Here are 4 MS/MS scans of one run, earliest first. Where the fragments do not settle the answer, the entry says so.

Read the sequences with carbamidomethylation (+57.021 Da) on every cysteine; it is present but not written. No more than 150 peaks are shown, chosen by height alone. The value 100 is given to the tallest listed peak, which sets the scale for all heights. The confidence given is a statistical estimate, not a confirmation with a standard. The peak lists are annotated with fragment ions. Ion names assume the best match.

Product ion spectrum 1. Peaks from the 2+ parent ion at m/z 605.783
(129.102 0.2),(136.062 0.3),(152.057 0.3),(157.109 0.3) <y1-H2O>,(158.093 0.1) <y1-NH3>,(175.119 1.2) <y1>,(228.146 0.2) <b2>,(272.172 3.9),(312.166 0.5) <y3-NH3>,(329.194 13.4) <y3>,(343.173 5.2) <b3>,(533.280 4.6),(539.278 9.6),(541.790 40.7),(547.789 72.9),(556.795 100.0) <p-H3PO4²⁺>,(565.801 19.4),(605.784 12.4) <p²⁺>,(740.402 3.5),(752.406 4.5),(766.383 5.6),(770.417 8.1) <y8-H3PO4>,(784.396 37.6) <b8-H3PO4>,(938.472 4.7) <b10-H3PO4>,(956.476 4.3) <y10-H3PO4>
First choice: RADALTSS(ph)PGR
Reliability: 80%
Other candidates: RADALTS(ph)SPGR (5%)
Positional isomers that this scan does not fully resolve.
Protein match: DNA replication licensing factor MCM2 (Mcm2, P97310)
Measured neutral mass: 1209.551 Da

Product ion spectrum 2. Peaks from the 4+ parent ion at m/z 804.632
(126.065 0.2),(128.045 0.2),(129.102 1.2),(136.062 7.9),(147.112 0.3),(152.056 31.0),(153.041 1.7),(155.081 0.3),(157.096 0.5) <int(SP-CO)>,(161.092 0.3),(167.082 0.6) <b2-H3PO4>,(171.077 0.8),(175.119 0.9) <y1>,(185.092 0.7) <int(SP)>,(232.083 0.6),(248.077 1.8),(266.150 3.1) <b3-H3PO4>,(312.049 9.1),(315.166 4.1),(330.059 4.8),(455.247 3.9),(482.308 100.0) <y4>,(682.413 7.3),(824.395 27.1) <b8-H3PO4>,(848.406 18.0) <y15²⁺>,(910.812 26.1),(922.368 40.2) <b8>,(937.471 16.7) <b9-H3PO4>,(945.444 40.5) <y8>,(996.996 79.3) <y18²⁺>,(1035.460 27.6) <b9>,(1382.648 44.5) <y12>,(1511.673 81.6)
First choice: S(ph)PVKPMDSITSPSIAELHNSVTSCDPPLR
Reliability: 85%
Protein match: Zinc finger E-box-binding homeobox 2 (Zeb2, Q9R0G7)
Measured neutral mass: 3214.499 Da

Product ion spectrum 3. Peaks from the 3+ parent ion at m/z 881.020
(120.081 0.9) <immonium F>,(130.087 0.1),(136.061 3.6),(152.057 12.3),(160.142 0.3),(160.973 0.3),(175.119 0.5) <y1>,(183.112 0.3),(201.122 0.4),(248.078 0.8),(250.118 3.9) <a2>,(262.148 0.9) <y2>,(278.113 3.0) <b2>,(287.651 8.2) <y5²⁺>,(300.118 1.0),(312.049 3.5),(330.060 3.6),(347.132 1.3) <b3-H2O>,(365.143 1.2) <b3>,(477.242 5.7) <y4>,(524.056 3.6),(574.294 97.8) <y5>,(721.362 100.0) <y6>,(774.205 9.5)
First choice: NYSETIEVDDS(ph)DEDDIFPTNSR
Reliability: 35%
Other candidates: NYSET(ph)IEVDDSDEDDIFPTNSR (15%); NYS(ph)ETIEVDDSDEDDIFPTNSR (5%)
Positional isomers that this scan does not fully resolve.
Measured neutral mass: 2640.038 Da

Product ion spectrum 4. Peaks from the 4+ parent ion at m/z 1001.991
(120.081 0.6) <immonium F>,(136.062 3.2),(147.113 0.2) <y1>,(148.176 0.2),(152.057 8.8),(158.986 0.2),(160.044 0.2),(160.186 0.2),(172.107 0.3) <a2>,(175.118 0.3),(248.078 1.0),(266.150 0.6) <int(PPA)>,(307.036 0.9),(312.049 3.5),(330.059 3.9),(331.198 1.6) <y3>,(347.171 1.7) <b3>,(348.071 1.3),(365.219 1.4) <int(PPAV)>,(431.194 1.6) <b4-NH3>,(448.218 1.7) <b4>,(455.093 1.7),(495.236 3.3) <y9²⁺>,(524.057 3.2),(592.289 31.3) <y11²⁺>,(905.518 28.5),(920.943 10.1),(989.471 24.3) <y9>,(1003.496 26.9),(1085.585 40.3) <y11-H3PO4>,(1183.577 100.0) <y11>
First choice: QAFTPSSTMMEVFLQEKPPAVATSTAAPPPPSS(ph)PLPSK
Reliability: 50%
Other candidates: QAFTPSSTMMEVFLQEKPPAVATSTAAPPPPS(ph)SPLPSK (10%)
Positional isomers that this scan does not fully resolve.
Measured neutral mass: 4003.935 Da

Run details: Sample species: Mus musculus. Conditions of this sample: extract: TiO2 phosphopeptide enrichment. The protease here was trypsin. The peptides were measured on Q Exactive Plus.